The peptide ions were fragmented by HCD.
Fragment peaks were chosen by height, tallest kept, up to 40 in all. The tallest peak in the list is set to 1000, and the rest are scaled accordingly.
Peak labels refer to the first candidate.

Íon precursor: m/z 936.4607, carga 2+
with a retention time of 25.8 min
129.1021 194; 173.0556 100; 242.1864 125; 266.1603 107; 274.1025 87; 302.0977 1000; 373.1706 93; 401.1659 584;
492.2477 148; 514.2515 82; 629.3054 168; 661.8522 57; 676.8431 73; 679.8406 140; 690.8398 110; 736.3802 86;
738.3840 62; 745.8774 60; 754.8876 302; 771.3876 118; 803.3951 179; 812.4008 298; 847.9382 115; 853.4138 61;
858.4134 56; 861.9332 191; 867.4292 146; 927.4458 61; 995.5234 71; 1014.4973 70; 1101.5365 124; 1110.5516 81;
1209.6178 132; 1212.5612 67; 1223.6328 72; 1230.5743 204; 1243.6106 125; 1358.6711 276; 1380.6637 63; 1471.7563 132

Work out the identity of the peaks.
{"b3": 302.0977, "b4": 401.1659, "b13 2+": 754.8876, "b14 2+": 812.4008, "y11": 1358.6711, "y10": 1230.5743, "b15 2+": 861.9332, "b14-H2O 2+": 803.3951, "y5": 629.3054, "y4": 492.2477, "y11 2+": 679.8406, "y12": 1471.7563, "b11": 1243.6106, "int. IK": 242.1864, "y9": 1101.5365, "b7": 771.3876, "b12 2+": 690.8398, "int. HK": 266.1603, "b2": 173.0556, "a4": 373.1706, "a3": 274.1025, "y12 2+": 736.3802, "b5": 514.2515, "y8": 1014.4973, "y10-H2O": 1212.5612, "b12": 1380.6637, "b15-NH3 2+": 853.4138, "b13-H2O 2+": 745.8774, "b8": 858.4134}

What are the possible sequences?
DGEVIKESKQEHKDVM - almost certain

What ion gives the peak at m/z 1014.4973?
The ion y8 gives the peak at m/z 1014.4973; it corresponds to the last 8 residues (KQEHKDVM), charge 1+.

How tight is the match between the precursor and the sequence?
The theoretical m/z is 936.4620, which gives an error of -1.4 ppm.